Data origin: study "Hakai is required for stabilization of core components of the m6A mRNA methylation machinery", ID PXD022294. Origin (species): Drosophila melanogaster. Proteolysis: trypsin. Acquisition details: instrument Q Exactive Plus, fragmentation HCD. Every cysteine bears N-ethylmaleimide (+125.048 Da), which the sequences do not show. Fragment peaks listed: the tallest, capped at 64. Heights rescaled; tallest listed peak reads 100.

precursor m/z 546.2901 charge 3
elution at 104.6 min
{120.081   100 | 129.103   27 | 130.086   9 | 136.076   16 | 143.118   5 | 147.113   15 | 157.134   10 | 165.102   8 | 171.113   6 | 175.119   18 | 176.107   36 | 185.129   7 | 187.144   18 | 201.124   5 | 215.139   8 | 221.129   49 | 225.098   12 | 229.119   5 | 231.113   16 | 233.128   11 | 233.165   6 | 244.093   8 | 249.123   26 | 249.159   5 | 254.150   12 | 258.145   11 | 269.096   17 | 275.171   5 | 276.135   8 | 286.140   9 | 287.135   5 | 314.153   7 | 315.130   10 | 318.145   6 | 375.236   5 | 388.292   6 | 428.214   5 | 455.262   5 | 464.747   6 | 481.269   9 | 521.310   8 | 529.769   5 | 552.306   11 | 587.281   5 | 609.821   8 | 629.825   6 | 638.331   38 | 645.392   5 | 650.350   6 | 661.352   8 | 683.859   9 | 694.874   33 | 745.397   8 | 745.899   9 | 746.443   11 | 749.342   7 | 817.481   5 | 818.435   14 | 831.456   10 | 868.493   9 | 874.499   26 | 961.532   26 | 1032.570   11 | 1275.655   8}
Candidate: FTIGDAASGATQEKLK - high, 99%
Precursor error: +1.0 ppm; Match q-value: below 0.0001; Protein: Golgi-specific brefeldin A-resistance guanine nucleotide exchange factor 1 (garz, A1Z8W8); Residues: 214-229; Order not shown by the fragments: Q12-E13, K14-L15
What each peak is:
* 147.113 = y1
* 388.292 = y3
* 645.392 = y5
* 746.443 = y6
* 817.481 = y7
* 874.499 = y8
* 961.532 = y9
* 481.269 = y9 2+
* 1032.570 = y10
* 552.306 = y11 2+
* 609.821 = y12 2+
* 1275.655 = y13
* 638.331 = y13 2+
* 694.874 = y14 2+
* 745.397 = y15 2+
* 249.123 = b2
* 129.103 = y1-H2O
* 130.086 = y1-NH3
* 231.113 = b2-H2O
* 587.281 = b6-H2O
* 221.129 = a2
* 143.118 = IG-CO internal
* 171.113 = IG internal
* 187.144 = TI-CO internal
* 215.139 = TI internal
* 244.093 = GDA internal
* 258.145 = EK internal
* 286.140 = IGD internal
* 287.135 = AASG internal
* 315.130 = GDAA internal
* 120.081 = imm F
* 745.899 = y15 2+ isotope